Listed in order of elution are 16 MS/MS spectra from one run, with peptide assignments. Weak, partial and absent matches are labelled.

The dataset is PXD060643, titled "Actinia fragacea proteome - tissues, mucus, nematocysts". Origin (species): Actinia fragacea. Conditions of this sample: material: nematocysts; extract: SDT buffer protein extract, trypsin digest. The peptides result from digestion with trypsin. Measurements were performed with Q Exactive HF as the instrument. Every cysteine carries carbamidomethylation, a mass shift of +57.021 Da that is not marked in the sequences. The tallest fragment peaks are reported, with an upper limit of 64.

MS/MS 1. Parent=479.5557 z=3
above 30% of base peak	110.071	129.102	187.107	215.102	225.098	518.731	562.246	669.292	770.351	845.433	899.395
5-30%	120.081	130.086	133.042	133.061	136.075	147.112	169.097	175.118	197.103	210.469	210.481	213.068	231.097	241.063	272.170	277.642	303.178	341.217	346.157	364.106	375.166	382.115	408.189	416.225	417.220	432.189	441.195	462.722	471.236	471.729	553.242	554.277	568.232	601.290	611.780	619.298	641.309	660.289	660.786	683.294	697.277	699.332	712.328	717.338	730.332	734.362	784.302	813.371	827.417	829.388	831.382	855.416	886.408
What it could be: no reliable match

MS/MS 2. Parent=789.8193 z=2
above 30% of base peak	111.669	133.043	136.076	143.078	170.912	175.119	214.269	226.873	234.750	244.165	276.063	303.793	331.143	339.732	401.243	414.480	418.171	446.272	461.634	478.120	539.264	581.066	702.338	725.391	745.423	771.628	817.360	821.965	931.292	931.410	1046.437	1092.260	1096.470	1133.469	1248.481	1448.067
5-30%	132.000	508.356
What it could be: unassigned

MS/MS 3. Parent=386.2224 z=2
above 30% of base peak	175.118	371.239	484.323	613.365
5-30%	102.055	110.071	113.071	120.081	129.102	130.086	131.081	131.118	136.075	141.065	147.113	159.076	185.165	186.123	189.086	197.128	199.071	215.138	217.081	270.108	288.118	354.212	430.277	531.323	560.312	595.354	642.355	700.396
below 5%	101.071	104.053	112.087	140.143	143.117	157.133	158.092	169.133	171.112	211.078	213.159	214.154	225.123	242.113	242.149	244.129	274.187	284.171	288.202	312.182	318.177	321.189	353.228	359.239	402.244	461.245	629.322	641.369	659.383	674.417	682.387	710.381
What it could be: none found

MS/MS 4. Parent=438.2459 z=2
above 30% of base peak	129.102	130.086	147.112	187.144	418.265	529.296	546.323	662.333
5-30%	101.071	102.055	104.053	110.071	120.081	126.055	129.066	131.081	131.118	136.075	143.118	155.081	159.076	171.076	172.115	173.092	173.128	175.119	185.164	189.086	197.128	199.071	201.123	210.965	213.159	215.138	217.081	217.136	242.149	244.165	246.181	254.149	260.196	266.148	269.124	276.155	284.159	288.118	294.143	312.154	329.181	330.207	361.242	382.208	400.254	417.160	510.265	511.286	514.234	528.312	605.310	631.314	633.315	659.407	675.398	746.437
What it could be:
  ESLQGTIK | high
Peak identities:
ion	m/z
y4	418.265
y1	147.112
y5-NH3	529.296
y1-H2O	129.102
y5	546.323
internal TI-CO	187.144
y1-NH3	130.086
y6	659.407
Imm-Q	101.071
y4-H2O	400.254
a1	102.055
y2	260.196
b2-H2O	199.071
a2	189.086
internal LQ	242.149
internal SLQ	329.181
b3-H2O	312.154
y5-H2O	528.312
internal GT	159.076
y7	746.437
internal TI	215.138
b2	217.081
y4-NH3++	201.123
y3	361.242
internal TI-H2O	197.128
internal GT-CO	131.081
y6++	330.207

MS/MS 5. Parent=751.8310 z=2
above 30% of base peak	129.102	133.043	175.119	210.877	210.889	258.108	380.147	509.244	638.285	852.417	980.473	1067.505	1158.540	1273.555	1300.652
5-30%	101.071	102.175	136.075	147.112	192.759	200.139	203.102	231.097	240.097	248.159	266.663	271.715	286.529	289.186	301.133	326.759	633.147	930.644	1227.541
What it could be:
  SSTCSQTLEGYNR | high
Peak identities:
ion	m/z
y9	1067.505
y4	509.244
y7	852.417
y5	638.285
y8	980.473
Imm-C(cam)	133.043
y1	175.119
b3-H2O	258.108
y10	1227.541
Imm-Q	101.071
Imm-Y	136.075

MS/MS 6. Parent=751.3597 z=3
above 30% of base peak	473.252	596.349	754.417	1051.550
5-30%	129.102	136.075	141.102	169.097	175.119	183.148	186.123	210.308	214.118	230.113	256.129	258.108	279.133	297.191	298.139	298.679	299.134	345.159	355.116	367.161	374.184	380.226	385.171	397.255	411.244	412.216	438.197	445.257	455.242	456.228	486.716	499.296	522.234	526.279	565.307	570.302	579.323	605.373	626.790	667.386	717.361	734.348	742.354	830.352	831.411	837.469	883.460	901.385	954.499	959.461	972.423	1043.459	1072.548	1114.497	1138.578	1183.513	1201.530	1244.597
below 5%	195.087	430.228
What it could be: none found

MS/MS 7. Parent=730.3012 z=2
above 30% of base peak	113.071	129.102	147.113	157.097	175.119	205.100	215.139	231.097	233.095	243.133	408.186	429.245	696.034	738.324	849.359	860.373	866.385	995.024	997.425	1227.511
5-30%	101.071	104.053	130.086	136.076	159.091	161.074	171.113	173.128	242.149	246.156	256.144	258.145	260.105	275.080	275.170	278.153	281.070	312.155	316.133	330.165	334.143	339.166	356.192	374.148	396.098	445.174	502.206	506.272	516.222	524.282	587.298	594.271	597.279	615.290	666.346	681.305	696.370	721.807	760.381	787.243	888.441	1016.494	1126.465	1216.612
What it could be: unidentified
Seems to contain ions of: LESLQQENEQLK [z=2] - y1 147.113, b2 243.133, b3 330.165, y6 760.381, y7 888.441, y8 1016.494, y10 1216.612

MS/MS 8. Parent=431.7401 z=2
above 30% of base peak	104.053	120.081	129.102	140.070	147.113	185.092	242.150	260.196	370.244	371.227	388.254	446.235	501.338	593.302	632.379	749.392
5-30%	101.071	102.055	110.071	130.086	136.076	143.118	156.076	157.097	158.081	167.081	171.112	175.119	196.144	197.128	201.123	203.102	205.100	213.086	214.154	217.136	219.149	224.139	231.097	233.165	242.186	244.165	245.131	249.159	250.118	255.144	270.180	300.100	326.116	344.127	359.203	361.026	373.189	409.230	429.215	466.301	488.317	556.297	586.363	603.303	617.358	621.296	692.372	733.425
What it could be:
  LGVFSSPR | fairly high
Peak identities:
ion	m/z
y5	593.302
Imm-F	120.081
y7	749.392
y4	446.235
b2	171.112
y1	175.119
a2	143.118
y6	692.372
y2-NH3	255.144
b3	270.180
a3	242.186
y3	359.203
Looks chimeric with: ETMLQLK [z=2] - y1 147.113, b2 231.097, y2 260.196, y3 388.254, y4 501.338, y5 632.379, y6 733.425

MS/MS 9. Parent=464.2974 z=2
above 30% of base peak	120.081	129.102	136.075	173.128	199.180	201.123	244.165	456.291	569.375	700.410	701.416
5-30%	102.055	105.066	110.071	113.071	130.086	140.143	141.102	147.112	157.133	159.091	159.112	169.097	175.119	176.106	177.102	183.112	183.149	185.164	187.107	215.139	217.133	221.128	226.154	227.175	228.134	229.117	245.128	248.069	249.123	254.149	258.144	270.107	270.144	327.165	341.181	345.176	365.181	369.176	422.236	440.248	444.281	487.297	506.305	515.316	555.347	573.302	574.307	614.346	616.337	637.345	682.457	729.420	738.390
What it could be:
  IISGILSPK | medium
Peak identities:
ion	m/z
a2	199.180
y2	244.165
y7	701.416
y1-H2O	129.102
b2	227.175
y1	147.112
y1-NH3	130.086
internal ISG	258.144
y2-H2O	226.154
y4	444.281

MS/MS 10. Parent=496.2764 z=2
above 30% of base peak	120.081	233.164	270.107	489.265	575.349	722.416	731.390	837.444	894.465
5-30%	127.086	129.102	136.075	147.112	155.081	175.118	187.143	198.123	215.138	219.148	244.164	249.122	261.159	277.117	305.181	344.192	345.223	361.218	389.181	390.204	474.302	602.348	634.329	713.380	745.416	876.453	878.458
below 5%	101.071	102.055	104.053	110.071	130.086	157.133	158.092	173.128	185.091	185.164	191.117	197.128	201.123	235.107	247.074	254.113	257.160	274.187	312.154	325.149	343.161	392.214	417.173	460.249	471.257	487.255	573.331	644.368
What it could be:
  LFELPSSAK | high
Peak identities:
ion	m/z
Imm-F	120.081
y5	489.265
a2	233.164
y7	731.390
b2	261.159
y6	602.348
y8	878.458
y1-H2O	129.102
y1	147.112
y7-H2O	713.380
y3	305.181
b3	390.204
y5-H2O	471.257
internal PSSA	343.161
Imm-E	102.055
y4	392.214
y2-NH3	201.123
y1-NH3	130.086
internal FELP	487.255

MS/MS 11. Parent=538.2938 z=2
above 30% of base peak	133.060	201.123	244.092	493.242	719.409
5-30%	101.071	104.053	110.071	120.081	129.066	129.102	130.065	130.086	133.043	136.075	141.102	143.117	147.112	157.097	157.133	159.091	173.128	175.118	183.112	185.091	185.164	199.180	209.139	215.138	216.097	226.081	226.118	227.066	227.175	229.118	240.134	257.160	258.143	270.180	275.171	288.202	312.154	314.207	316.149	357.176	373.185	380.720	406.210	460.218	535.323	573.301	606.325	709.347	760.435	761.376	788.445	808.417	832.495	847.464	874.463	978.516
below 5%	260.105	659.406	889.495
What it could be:
  DQILLSMQK | high
Peak identities:
ion	m/z
b2	244.092
y6	719.409
y4	493.242
y1-H2O	129.102
y7	832.495
y5	606.325
y1	147.112
b3	357.176
y2-NH3	258.143
y2	275.171
b2-NH3	227.066
Imm-Q	101.071
y1-NH3	130.086
internal LSMQ	460.218
Imm-M	104.053
a2	216.097
b2-H2O	226.081
y3	406.210
y2-H2O	257.160
internal LLS	314.207

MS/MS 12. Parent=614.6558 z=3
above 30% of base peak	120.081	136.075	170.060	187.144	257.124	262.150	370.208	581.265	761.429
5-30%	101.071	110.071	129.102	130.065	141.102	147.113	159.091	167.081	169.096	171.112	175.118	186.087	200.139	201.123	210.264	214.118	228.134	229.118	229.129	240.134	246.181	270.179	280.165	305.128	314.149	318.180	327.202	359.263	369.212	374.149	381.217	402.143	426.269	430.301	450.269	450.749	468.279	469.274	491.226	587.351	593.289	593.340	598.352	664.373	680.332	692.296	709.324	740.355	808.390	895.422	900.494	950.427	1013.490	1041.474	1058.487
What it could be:
  DQHTVVSNSLPAAIYAR | fairly high
Peak identities:
ion	m/z
y7	761.429
Imm-Y	136.075
b5	581.265
y1	175.118
y7++	381.217
b6	680.332
Imm-H	110.071
b9-H2O	950.427
y5	593.340
y6	664.373
Imm-Q	101.071
y2-NH3	229.129

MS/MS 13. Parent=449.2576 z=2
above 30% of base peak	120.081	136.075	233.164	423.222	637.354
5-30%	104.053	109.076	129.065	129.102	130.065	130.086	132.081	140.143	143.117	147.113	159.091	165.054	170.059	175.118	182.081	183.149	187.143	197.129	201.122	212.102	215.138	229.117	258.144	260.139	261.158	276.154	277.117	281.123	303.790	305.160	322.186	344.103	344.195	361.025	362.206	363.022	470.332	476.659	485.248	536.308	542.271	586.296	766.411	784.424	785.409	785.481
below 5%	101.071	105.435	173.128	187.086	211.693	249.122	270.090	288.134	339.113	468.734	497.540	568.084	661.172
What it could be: no peptide assigned

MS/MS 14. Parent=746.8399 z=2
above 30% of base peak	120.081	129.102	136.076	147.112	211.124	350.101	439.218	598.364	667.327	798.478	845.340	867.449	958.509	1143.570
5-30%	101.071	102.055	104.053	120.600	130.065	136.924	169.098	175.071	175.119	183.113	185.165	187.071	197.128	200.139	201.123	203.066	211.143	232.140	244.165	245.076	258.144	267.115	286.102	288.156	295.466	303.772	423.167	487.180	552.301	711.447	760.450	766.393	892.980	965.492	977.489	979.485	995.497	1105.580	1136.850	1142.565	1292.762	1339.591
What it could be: unknown

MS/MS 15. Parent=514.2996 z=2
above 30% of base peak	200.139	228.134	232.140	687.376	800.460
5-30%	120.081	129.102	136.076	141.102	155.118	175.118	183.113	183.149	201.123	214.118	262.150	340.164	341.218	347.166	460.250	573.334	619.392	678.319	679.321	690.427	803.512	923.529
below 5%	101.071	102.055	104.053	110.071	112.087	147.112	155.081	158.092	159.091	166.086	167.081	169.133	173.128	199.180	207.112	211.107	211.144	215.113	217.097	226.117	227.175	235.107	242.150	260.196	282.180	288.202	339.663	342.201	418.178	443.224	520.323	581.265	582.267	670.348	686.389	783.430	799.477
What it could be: unidentified

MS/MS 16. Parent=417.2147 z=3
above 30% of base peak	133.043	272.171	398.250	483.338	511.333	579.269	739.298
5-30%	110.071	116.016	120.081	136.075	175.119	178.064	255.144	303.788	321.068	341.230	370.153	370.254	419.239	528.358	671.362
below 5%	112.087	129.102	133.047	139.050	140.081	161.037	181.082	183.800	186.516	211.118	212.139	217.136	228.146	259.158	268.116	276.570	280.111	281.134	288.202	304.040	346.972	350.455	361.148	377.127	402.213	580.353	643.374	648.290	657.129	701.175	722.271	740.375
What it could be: no confident match